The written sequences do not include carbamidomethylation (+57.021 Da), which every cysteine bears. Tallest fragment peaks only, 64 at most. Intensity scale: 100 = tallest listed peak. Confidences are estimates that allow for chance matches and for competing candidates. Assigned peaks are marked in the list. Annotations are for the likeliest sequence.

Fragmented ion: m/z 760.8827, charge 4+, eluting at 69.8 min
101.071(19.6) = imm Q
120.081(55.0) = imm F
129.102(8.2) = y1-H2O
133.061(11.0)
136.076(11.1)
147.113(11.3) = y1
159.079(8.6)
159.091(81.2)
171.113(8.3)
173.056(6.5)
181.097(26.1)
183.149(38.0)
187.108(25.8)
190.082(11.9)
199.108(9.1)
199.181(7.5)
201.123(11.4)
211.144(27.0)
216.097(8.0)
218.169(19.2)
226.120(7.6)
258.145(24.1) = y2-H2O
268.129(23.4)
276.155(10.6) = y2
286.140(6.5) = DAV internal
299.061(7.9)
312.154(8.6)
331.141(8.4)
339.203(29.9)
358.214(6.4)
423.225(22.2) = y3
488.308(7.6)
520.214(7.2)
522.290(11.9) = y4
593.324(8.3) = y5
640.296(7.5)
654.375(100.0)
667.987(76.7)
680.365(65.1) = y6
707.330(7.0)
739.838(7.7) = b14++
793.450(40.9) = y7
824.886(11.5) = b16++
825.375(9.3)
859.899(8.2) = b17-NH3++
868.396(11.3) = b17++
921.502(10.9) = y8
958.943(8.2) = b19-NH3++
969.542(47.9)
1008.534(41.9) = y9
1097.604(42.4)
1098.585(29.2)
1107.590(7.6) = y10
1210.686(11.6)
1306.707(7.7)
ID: FN[+0.9840]GSTEALDKLDADAVSPTVSQLSAVFEK
Probability: 75%
Neutral mass: 3039.502 Da

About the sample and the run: The sample was obtained from Mus musculus. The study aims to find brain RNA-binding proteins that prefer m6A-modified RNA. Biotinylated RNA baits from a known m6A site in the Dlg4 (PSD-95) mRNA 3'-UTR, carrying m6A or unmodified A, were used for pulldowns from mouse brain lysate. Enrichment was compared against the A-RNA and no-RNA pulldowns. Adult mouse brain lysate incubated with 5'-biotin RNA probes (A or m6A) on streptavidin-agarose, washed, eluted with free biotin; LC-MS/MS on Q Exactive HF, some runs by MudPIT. Sample conditions: material: brain lysate; extract: RNA pulldown eluate (biotin elution). Proteolysis was carried out with trypsin. The instrument in this experiment was Q Exactive HF.